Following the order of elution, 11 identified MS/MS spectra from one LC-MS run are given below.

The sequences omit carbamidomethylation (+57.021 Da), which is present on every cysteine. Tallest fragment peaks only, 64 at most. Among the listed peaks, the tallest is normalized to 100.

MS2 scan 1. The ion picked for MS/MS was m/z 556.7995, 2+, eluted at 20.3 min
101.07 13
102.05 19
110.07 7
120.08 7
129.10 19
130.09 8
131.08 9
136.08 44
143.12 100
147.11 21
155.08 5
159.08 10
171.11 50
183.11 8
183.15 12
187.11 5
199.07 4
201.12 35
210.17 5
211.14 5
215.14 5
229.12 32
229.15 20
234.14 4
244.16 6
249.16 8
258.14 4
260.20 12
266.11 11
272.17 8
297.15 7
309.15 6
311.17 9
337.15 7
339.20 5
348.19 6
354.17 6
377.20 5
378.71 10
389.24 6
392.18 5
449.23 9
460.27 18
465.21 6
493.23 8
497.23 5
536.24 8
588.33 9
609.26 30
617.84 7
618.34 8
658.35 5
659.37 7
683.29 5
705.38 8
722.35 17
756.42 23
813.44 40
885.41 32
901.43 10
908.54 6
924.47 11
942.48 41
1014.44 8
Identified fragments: y1+ +K at 147.11; y2+ +I at 260.20; y3+ +E at 389.24; y4+ +A at 460.27; y5+ +Q at 588.33; y6+ +A at 659.37; y7+ +P at 756.42; y7++ at 378.71; y8+ +G at 813.44; y9+ +E at 942.48; b2+ +AV at 171.11; y1-H2O+ at 129.10; y1-NH3+ at 130.09; y9-H2O+ at 924.47; a2+ at 143.12; internal GP at 155.08; internal VE-CO at 201.12; internal VE at 229.12; internal PAQ at 297.15; internal GPAQ at 354.17; internal PAQAE at 497.23; Imm-Q at 101.07; Imm-E at 102.05
Putative peptide: AVEGPAQAEIK [0.99]
Bond coverage: 9 of 10 | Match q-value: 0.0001

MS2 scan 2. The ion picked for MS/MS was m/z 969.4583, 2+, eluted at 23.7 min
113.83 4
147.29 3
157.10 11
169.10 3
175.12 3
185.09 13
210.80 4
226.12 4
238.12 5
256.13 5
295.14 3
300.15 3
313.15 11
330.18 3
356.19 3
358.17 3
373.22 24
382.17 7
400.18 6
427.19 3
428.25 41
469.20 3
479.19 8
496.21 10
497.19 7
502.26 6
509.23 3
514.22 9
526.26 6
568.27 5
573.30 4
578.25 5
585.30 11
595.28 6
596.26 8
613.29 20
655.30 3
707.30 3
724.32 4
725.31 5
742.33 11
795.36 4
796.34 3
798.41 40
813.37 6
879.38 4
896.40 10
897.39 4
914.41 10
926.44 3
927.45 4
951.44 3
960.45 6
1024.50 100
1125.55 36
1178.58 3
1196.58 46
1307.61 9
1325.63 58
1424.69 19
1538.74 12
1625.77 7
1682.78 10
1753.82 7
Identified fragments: y1+ +R at 175.12; y3+ +PT at 373.22; y4+ +E at 502.26; y5+ +A at 573.30; y7+ +PQ at 798.41; y8+ +E at 927.45; y9+ +P at 1024.50; y10+ +T at 1125.55; y11+ +A at 1196.58; y12+ +E at 1325.63; y13+ +V at 1424.69; y14+ +N at 1538.74; y15+ +S at 1625.77; y16+ +G at 1682.78; y17+ +A at 1753.82; b2+ +SP at 185.09; b3+ +A at 256.13; b4+ +G at 313.15; b5+ +S at 400.18; b6+ +N at 514.22; b7+ +V at 613.29; b8+ +E at 742.33; b9+ +A at 813.37; b10+ +T at 914.41; y3-NH3+ at 356.19; y11-H2O+ at 1178.58; y12-H2O+ at 1307.61; b3-H2O+ at 238.12; b4-H2O+ at 295.14; b5-H2O+ at 382.17; b6-H2O+ at 496.21; b6-NH3+ at 497.19; b7-H2O+ at 595.28; b7-NH3+ at 596.26; b8-H2O+ at 724.32; b8-NH3+ at 725.31; b9-H2O+ at 795.36; b9-NH3+ at 796.34; b10-H2O+ at 896.40; b10-NH3+ at 897.39; a2+ at 157.10; a7+ at 585.30; prec-H2O++ at 960.45; internal PA at 169.10; internal PQ at 226.12; internal VEA at 300.15; internal GSNV at 358.17; internal PAGSN at 427.19; internal PAGSNV at 526.26
Putative peptide: SPAGSNVEATPEPQAEPTR [0.99]
Bond coverage: 15 of 18 | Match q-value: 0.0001

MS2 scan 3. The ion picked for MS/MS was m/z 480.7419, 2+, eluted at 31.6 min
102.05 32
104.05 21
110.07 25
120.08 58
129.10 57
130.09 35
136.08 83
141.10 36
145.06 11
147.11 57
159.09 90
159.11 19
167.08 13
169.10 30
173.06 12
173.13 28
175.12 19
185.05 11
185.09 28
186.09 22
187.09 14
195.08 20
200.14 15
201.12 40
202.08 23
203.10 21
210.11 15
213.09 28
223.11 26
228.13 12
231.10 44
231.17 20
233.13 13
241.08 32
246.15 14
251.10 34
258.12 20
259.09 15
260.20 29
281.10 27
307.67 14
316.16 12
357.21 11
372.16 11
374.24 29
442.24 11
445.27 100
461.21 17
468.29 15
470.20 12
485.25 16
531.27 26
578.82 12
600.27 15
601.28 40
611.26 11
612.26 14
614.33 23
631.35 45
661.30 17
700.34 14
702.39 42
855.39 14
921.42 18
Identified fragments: y1+ +K at 147.11; y2+ +L at 260.20; y3+ +N at 374.24; y4+ +A at 445.27; y5+ +W at 631.35; y6+ +A at 702.39; b2+ +EE at 259.09; y1-H2O+ at 129.10; y1-NH3+ at 130.09; y3-NH3+ at 357.21; y5-NH3++ at 307.67; b2-H2O+ at 241.08; a1+ at 102.05; a2+ at 231.10; internal WAN at 372.16; internal WANL at 485.25; Imm-W at 159.09
Putative peptide: EEAWANLK [0.99]
Bond coverage: 6 of 7 | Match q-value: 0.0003

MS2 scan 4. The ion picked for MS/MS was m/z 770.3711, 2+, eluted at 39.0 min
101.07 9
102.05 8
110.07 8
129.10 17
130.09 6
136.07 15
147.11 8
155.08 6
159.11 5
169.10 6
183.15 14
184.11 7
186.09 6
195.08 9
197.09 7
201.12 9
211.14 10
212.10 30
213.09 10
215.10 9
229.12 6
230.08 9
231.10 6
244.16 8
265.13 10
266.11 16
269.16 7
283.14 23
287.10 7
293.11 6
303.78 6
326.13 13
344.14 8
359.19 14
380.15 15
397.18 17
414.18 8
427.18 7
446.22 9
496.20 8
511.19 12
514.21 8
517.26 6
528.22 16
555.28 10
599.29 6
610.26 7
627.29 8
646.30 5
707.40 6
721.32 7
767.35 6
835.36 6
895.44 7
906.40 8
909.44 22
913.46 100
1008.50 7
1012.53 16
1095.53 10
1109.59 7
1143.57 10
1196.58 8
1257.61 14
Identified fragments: y1+ +K at 147.11; y3+ +PD at 359.19; y4+ +S at 446.22; y5+ +A at 517.26; y6+ +E at 646.30; y9+ +PGI at 913.46; y10+ +V at 1012.53; y11+ +M at 1143.57; y12+ +N at 1257.61; b2+ +NP at 212.10; b3+ +A at 283.14; b4+ +N at 397.18; b5+ +M at 528.22; b6+ +V at 627.29; y1-H2O+ at 129.10; y1-NH3+ at 130.09; y9-H2O+ at 895.44; b2-NH3+ at 195.08; b3-H2O+ at 265.13; b3-NH3+ at 266.11; b4-NH3+ at 380.15; b5-NH3+ at 511.19; b6-NH3+ at 610.26; a2+ at 184.11; a6+ at 599.29; internal PG at 155.08; internal PA at 169.10; internal AN at 186.09; internal PD at 213.09; internal PANM at 414.18; internal PGIEAS at 555.28; Imm-E at 102.05
Putative peptide: NPANMVPGIEASPDK [0.99]
Bond coverage: 10 of 14 | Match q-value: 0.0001

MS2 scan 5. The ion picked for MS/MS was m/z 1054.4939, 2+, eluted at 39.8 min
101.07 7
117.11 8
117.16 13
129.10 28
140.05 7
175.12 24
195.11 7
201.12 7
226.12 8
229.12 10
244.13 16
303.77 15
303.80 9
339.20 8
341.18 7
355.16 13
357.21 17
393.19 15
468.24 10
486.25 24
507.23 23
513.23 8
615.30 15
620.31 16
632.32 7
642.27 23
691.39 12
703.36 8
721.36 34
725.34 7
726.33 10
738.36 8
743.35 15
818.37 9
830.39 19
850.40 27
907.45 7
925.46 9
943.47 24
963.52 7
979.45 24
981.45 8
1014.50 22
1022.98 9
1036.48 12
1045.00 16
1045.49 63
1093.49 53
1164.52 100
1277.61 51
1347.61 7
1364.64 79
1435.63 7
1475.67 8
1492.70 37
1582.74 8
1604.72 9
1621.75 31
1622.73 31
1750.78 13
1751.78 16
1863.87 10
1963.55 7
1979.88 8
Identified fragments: y1+ +R at 175.12; y3+ +SM at 393.19; y4+ +N at 507.23; y5+ +I at 620.31; y6+ +T at 721.36; y7+ +E at 850.40; y8+ +E at 979.45; y9+ +N at 1093.49; y10+ +A at 1164.52; y11+ +L at 1277.61; y12+ +S at 1364.64; y13+ +Q at 1492.70; y14+ +E at 1621.75; y15+ +E at 1750.78; y16+ +L at 1863.87; b2+ +KD at 244.13; b3+ +L at 357.21; b4+ +E at 486.25; b5+ +E at 615.30; b6+ +Q at 743.35; b7+ +S at 830.39; b8+ +L at 943.47; b9+ +A at 1014.50; y6-H2O+ at 703.36; y12-NH3+ at 1347.61; y13-NH3+ at 1475.67; y14-NH3+ at 1604.72; b2-H2O+ at 226.12; b3-H2O+ at 339.20; b4-H2O+ at 468.24; b6-H2O+ at 725.34; b6-NH3+ at 726.33; b8-H2O+ at 925.46; b14-H2O+ at 1582.74; prec-H2O++ at 1045.00; prec-NH3++ at 1045.49; internal SL at 201.12; internal DL at 229.12; Imm-Q at 101.07; y15+ iso1 at 1751.78
Putative peptide: KDLEEQSLANEETINSMR selected as M+1 [0.90]
Bond coverage: 15 of 17 | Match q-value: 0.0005

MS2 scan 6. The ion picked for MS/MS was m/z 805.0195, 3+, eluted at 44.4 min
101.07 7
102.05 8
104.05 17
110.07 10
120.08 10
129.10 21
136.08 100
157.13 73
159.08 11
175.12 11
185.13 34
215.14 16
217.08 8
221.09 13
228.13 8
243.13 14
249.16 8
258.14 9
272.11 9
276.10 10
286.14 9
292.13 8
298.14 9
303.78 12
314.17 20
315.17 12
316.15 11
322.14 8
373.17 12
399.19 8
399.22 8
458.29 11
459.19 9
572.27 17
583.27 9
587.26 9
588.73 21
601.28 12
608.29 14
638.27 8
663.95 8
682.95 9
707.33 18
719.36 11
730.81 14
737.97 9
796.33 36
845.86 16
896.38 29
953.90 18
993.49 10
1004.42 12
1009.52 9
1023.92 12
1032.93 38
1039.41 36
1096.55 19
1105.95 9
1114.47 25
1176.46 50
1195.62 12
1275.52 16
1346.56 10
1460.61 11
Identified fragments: y1+ +R at 175.12; y7+ at 707.33; y10+ +GCD at 1039.41; y11+ +H at 1176.46; y11++ at 588.73; y12+ +V at 1275.52; y12++ at 638.27; y13+ +A at 1346.56; y14+ +N at 1460.61; y14++ at 730.81; y15++ +M at 796.33; y16++ +V at 845.86; y17++ +T at 896.38; y18++ +D at 953.90; y19++ +T at 1004.42; y20++ +G at 1032.93; y21++ +Y at 1114.47; b2+ +AL at 185.13; y20-H2O++ at 1023.92; y21-NH3++ at 1105.95; a2+ at 157.13; internal GT at 159.08; internal TD at 217.08; internal YG at 221.09; internal DTV-H2O at 298.14; internal DTV at 316.15; internal YGT at 322.14; Imm-E at 102.05; Imm-M at 104.05; Imm-H at 110.07; Imm-Y at 136.08
Putative peptide: ALYGTDTVMNAVHGCDSSESAAR selected as M+1 [0.99]
Bond coverage: 14 of 22 | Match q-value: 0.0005

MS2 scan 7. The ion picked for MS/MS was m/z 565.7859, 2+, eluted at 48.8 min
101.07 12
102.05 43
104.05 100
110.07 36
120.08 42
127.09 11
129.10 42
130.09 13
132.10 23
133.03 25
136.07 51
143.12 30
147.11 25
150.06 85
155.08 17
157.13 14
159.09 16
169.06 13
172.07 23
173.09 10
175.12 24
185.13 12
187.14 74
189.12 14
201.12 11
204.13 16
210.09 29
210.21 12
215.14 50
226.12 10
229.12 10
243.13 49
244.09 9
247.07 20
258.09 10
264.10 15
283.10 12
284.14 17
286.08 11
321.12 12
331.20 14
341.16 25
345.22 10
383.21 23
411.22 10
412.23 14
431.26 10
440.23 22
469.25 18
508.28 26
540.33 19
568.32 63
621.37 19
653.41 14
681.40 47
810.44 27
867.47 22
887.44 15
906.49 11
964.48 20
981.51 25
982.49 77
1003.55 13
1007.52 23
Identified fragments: y1+ +M at 150.06; y2+ +N at 264.10; y3+ +G at 321.12; b4+ at 469.25; b5+ +V at 568.32; b6+ +L at 681.40; b7+ +E at 810.44; b8+ +G at 867.47; b9+ +N at 981.51; y2-NH3+ at 247.07; b9-NH3+ at 964.48; a5+ at 540.33; a6+ at 653.41; internal GPW at 341.16; internal PWV at 383.21; internal GPWV at 440.23; Imm-E at 102.05; Imm-M at 104.05; Imm-W at 159.09
Putative peptide: KGPWVLEGNM [0.99]
Bond coverage: 6 of 9 | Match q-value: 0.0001

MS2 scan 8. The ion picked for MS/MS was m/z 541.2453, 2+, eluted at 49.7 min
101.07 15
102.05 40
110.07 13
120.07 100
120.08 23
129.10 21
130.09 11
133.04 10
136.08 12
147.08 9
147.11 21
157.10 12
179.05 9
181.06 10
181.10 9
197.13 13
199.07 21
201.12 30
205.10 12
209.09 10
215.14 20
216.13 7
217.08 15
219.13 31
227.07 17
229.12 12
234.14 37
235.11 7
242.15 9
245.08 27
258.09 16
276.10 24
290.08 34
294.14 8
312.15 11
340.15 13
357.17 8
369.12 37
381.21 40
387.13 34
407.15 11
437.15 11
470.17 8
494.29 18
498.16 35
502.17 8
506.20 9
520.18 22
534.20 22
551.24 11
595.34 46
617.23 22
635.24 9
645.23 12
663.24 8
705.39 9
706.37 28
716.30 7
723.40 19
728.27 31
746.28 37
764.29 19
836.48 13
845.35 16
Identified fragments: y1+ +T at 120.07; y2+ +V at 219.13; b3+ +EPC at 387.13; b5+ +EF at 663.24; b6+ +T at 764.29; y2-H2O+ at 201.12; b2-H2O+ at 209.09; b3-H2O+ at 369.12; b4-H2O+ at 498.16; b5-H2O+ at 645.23; b6-H2O+ at 746.28; b7-H2O+ at 845.35; a1+ at 102.05; a5+ at 635.24; internal CEF at 437.15; internal PCEF at 534.20; Imm-F at 120.08; Imm-C(cam) at 133.04
Putative peptide: EPCEFTVVT [0.99]
Bond coverage: 5 of 8 | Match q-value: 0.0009

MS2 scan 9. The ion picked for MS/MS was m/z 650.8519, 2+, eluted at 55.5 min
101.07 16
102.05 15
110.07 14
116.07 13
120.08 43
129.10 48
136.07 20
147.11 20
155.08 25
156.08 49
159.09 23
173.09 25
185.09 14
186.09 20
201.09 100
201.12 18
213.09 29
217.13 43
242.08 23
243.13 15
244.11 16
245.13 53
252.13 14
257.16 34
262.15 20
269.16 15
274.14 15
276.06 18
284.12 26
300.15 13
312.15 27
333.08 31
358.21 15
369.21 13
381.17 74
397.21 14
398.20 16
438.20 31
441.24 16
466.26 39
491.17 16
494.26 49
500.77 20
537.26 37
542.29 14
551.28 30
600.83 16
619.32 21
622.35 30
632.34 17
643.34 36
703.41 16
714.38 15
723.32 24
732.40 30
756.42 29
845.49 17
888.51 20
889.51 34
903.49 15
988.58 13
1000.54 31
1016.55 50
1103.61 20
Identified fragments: y1+ +K at 147.11; y5+ at 619.32; y6+ +L at 732.40; y7+ +L at 845.49; y9+ +GN at 1016.55; b3+ +AGG at 186.09; y1-H2O+ at 129.10; y2-NH3+ at 201.12; a2+ at 101.07
Putative peptide: AGGVGNLLCQLAK [0.90]
Bond coverage: 6 of 12 | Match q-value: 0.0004

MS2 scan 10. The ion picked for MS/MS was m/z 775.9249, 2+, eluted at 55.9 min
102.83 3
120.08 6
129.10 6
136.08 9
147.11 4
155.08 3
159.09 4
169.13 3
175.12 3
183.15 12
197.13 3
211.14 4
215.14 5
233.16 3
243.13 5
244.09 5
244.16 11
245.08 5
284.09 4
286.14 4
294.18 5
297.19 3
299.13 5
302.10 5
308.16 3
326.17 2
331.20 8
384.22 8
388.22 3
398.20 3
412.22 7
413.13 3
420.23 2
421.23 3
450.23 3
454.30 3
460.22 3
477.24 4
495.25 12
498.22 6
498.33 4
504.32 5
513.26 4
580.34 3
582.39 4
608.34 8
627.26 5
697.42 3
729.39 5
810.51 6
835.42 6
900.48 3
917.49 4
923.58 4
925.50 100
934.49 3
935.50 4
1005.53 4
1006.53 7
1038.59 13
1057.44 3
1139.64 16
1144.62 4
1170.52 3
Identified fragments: y1+ +R at 175.12; y7+ at 729.39; y9+ +PV at 925.50; y10+ +I at 1038.59; y11+ +T at 1139.64; b4+ at 299.13; b5+ +I at 412.22; b6+ +T at 513.26; b6-H2O+ at 495.25; b7-H2O+ at 608.34; a5+ at 384.22; internal GP at 155.08; internal PV-CO at 169.13; internal PI-CO at 183.15; internal PV at 197.13; internal PI at 211.14; internal IT at 215.14
Putative peptide: SGGPITIPVGPETLGR [0.90]
Bond coverage: 6 of 15 | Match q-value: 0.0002

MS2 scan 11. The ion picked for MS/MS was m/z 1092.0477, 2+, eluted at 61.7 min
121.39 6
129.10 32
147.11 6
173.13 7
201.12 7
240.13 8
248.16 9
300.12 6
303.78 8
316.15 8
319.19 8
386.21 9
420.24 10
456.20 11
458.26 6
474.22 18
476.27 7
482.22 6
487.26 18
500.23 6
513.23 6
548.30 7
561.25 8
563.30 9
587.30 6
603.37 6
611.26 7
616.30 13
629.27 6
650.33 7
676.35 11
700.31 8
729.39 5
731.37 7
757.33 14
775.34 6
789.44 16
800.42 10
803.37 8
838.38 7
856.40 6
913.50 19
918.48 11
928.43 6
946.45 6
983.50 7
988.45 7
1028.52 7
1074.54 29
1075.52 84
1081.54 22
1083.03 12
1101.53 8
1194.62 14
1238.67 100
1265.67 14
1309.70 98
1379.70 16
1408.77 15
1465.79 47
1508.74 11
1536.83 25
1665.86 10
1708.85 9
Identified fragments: y1+ +K at 147.11; y2+ +T at 248.16; y3+ +A at 319.19; y4+ +T at 420.24; y5+ +Q at 548.30; y6+ +Q at 676.35; y7+ +L at 789.44; y8+ +E at 918.48; y9+ +Y at 1081.54; y10+ +L at 1194.62; y11+ +A at 1265.67; y12+ +N at 1379.70; y13+ +E at 1508.74; y15+ +SL at 1708.85; y17++ +KE at 983.50; b4+ at 474.22; b5+ +S at 561.25; b7+ +LE at 803.37; b9+ +NA at 988.45; b10+ +L at 1101.53; y1-H2O+ at 129.10; b4-H2O+ at 456.20; prec-NH3++ at 1083.03; internal KESL at 458.26
Putative peptide: SEKESLENALYELQQTATK selected as M+1 [0.99]
Bond coverage: 16 of 18 | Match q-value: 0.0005

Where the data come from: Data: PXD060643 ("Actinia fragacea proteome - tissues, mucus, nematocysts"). The biological material was derived from Actinia fragacea. Sample conditions: extract: SDT buffer protein extract, trypsin digest. The proteins were cleaved with trypsin. The peptide ions were fragmented by HCD; the mass spectrometer was Q Exactive HF.